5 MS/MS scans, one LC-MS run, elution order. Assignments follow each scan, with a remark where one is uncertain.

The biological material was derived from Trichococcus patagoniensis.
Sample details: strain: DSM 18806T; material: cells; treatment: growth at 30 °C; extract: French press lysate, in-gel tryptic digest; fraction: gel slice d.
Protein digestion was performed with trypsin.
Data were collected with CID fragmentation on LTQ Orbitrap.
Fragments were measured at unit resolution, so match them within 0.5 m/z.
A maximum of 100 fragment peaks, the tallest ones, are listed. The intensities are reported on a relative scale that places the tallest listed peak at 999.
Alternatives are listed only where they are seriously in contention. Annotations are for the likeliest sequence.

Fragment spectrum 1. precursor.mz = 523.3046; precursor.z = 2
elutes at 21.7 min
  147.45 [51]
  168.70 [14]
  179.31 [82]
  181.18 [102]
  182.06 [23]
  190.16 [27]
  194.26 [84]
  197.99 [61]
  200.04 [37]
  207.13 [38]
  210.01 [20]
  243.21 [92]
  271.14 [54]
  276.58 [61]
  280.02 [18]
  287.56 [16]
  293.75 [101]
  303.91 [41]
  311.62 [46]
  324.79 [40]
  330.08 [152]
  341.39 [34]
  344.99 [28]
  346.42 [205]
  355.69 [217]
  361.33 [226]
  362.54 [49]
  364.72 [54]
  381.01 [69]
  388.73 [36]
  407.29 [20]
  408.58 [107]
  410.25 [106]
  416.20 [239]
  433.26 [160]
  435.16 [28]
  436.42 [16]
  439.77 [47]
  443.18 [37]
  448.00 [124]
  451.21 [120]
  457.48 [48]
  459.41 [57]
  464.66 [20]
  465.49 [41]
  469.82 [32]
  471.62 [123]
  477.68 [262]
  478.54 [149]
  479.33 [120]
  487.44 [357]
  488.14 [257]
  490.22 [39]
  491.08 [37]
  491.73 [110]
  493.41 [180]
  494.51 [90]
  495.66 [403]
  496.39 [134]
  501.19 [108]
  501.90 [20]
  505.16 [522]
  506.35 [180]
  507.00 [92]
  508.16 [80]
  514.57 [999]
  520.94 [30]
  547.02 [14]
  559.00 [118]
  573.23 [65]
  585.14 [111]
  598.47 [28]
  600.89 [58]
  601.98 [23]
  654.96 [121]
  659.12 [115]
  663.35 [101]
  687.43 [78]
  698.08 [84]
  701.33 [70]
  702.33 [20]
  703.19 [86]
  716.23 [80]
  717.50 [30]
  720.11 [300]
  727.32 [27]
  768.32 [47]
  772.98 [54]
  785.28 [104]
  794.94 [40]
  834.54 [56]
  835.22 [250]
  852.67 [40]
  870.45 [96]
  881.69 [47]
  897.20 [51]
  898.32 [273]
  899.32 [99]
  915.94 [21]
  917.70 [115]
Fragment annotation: -
Rank 1: no peptide assigned

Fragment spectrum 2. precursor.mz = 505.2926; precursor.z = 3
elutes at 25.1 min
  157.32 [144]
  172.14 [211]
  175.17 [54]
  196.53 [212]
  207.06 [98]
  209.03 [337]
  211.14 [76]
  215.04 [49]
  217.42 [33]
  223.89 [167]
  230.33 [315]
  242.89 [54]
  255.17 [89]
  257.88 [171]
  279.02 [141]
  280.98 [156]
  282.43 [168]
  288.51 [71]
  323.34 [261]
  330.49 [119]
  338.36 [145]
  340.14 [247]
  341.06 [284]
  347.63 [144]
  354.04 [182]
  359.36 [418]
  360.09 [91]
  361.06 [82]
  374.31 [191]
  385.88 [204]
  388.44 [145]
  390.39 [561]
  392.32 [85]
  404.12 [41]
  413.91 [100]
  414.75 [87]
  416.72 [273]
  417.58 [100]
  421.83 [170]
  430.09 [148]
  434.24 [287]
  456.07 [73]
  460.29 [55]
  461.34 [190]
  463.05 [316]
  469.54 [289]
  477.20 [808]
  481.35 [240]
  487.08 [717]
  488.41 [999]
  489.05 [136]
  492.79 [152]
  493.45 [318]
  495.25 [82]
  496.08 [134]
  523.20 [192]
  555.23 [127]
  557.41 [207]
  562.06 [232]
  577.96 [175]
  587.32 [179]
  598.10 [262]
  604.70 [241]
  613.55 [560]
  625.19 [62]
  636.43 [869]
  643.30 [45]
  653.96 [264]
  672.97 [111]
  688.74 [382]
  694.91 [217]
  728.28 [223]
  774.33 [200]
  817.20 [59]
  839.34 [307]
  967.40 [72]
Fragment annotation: -
Rank 1: unknown

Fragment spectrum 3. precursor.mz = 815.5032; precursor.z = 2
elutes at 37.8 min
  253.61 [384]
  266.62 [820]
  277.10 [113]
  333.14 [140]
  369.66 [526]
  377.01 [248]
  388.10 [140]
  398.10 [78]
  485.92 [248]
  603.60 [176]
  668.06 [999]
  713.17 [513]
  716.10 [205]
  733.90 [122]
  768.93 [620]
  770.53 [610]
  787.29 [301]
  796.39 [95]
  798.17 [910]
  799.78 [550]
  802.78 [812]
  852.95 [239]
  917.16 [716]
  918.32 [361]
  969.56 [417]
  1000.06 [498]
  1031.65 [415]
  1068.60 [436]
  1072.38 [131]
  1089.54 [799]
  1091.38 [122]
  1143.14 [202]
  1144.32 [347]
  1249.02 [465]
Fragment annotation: -
Rank 1: no reliable match

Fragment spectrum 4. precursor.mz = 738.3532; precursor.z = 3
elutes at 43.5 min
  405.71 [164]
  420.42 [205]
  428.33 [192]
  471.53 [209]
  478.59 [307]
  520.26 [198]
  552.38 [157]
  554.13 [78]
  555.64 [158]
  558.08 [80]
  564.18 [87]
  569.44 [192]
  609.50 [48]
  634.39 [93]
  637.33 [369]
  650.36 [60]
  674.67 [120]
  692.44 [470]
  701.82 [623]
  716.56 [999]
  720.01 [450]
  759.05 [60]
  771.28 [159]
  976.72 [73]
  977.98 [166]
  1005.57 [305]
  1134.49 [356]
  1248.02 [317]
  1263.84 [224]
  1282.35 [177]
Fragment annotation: -
Rank 1: unidentified

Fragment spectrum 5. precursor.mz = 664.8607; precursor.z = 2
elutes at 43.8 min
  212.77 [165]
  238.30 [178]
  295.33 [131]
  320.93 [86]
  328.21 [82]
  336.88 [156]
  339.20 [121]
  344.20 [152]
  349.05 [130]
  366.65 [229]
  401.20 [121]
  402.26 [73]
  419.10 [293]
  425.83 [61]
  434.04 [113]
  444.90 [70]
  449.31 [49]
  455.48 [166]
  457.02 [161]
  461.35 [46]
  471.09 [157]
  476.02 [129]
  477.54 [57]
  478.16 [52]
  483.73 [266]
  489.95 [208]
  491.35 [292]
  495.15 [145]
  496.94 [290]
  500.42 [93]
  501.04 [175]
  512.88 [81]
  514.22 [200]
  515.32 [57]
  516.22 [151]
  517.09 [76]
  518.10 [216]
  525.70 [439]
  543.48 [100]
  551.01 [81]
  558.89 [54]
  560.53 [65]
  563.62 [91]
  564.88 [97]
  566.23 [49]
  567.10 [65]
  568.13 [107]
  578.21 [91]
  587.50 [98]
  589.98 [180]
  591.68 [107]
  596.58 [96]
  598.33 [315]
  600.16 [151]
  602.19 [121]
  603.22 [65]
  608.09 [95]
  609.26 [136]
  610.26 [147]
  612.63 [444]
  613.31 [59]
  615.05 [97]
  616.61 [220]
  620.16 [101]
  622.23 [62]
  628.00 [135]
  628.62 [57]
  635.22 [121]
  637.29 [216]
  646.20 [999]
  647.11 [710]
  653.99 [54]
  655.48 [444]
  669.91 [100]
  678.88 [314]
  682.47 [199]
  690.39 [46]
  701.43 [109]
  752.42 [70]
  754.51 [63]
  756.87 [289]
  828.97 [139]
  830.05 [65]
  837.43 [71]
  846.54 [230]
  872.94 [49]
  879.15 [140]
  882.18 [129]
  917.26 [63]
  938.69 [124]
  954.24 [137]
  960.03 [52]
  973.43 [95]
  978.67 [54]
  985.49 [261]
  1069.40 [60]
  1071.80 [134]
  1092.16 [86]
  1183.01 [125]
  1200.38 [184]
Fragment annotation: -
Rank 1: none found